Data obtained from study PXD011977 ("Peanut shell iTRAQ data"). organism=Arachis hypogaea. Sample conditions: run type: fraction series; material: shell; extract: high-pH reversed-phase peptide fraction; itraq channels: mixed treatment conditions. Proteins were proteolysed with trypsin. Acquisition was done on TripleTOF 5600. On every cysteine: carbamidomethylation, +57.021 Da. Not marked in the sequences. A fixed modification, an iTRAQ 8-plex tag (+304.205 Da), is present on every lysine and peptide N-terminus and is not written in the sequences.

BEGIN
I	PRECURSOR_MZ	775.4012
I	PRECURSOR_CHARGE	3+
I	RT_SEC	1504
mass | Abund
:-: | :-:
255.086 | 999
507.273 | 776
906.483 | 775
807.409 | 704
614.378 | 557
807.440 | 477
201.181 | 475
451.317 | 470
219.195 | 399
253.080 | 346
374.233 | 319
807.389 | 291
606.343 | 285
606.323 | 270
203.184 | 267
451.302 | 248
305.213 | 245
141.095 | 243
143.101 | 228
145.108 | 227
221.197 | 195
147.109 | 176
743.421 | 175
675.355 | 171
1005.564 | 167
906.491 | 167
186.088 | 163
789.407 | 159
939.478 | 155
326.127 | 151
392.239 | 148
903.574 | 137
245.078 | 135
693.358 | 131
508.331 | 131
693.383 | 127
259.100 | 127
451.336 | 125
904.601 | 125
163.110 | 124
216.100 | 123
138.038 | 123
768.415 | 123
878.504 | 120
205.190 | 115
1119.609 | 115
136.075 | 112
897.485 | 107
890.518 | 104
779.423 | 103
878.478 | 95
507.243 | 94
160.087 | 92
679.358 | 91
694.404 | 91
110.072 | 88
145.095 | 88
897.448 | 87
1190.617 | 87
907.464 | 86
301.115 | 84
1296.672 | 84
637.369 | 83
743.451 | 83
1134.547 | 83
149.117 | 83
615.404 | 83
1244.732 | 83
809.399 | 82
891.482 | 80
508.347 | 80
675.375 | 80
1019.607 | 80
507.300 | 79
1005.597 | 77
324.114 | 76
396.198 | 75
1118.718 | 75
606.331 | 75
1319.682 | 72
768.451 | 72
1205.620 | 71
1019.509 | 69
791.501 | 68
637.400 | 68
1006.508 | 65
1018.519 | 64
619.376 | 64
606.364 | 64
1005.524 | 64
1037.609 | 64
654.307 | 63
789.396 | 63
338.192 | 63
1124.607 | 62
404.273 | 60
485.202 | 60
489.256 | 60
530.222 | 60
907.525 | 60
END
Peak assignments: {"136.08": "imm(Y)", "301.12": "internal NAD", "305.21": "tag ion", "392.24": "b1+", "451.32": "y1+", "489.26": "b2-H2O+", "507.27": "b2+", "606.34": "b3+", "614.38": "y2+", "675.36": "b4-H2O+", "693.38": "b4+", "743.42": "y3+", "779.42": "a5+", "789.41": "b5-H2O+", "807.41": "b5+", "906.48": "b6+", "1005.56": "b7+", "1119.61": "b8+", "1134.55": "y6+", "1190.62": "b9+", "1205.62": "y7+"}
What it could be:
1) SDVSNVVNADEFEYK - 99%
PTMs: only the fixed ones; Elemental formula: C88[13C]14H158N24[15N]2O35; Calculated mass: 2323.1793 Da; Explained intensity: 33%; Species: Arachis hypogaea